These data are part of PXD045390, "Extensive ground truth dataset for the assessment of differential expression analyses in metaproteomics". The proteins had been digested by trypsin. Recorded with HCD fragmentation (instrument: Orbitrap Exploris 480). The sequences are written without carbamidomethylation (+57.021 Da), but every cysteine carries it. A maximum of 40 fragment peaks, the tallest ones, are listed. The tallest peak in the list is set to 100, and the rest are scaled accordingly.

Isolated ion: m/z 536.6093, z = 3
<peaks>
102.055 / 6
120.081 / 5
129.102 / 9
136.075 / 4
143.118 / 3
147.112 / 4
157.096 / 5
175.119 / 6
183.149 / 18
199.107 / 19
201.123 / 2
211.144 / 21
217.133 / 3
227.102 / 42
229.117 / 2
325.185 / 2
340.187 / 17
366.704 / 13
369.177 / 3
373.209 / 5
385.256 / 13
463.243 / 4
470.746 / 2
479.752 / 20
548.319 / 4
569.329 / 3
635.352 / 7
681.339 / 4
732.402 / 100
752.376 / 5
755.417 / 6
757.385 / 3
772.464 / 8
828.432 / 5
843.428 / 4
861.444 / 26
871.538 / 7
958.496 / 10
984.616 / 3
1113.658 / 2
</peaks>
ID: EAGIDLSAVAGTGPHGR - 90%
Calculated mass: 1606.8063 Da
Precursor neutral mass: 1606.806 Da
Order taken from the database: E1-A8, G11-G16
Ions assigned: 102.06: a1, 175.12: y1, 681.34: y7, 752.38: y8, 757.39: b8
Apparently also in the isolation window: LPEPSYPLR (2+, m/z 536.29): 211.14: b2, 340.19: b3, 385.26: y3, 548.32: y4, 635.35: y5, 732.40: y6, 861.44: y7, 958.50: y8